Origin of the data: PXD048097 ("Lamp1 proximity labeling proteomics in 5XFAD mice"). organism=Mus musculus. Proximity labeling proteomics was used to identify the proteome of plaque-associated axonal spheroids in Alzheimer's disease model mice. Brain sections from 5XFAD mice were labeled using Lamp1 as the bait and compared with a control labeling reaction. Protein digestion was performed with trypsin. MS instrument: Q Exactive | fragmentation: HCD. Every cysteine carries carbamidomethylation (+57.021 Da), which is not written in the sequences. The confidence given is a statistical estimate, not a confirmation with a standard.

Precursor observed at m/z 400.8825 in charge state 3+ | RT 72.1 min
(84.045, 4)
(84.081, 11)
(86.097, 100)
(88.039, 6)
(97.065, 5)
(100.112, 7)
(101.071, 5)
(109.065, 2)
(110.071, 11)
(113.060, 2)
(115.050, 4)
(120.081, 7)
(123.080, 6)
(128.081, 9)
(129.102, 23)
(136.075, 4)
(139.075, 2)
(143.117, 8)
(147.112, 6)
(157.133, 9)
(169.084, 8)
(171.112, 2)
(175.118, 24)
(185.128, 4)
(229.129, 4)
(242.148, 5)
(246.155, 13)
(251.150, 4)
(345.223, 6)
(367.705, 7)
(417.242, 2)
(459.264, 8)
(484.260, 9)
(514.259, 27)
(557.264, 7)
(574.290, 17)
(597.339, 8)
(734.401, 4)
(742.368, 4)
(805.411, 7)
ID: REDLLN(+0.98)NVAR, probability 98%
Chemical formula: C49H85N17O18 | Error: -0.1 ppm | Intensity explained: 57% | Cleavages seen: 6 of 9 | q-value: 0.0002 | From protein: 4-aminobutyrate aminotransferase, mitochondrial (Abat, P61922) | Location: 401-410
Ion assignments:
  84.05 imm(E-H2O)
  86.10 imm(L/I)
  88.04 imm(D)
  143.12 int(VA-CO)
  171.11 int(VA)
  175.12 y1
  229.13 y2-NH3
  246.16 y2
  345.22 y3
  459.26 y4
  514.26 b4
  557.26 y5-NH3
  574.29 y5
  742.37 b6